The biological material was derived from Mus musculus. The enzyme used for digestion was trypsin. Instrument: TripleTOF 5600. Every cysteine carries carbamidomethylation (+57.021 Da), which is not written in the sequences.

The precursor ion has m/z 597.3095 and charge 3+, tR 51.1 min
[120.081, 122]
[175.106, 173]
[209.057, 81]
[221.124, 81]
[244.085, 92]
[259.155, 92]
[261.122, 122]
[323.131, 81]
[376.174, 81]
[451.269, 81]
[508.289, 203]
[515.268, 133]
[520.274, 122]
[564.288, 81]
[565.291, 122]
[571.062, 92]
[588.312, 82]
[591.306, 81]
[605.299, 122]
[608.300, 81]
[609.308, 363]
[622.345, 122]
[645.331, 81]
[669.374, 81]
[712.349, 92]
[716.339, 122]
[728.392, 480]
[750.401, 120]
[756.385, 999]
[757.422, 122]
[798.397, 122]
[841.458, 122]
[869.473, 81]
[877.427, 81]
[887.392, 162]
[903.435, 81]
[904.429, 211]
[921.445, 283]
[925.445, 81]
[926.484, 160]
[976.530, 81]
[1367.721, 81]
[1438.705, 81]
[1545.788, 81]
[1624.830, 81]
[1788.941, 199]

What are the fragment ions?
451.269 y3 +YIR, 508.289 y4 +G, 750.401 y6 +QN, 921.445 y8 +GN, 591.306 y10 2+ +FL, 609.308 b5, 756.385 b6 +F, 869.473 b7 +L, 926.484 b8 +G, 605.299 y5-NH3, 904.429 y8-NH3, 728.392 a6, 120.081 imm(F)

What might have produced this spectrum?
#1 RFGFTFLGNQNGYIR [high, 99%]

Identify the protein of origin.
Phospholipid-transporting ATPase 11C (Atp11c, Q9QZW0), residues 507 to 521.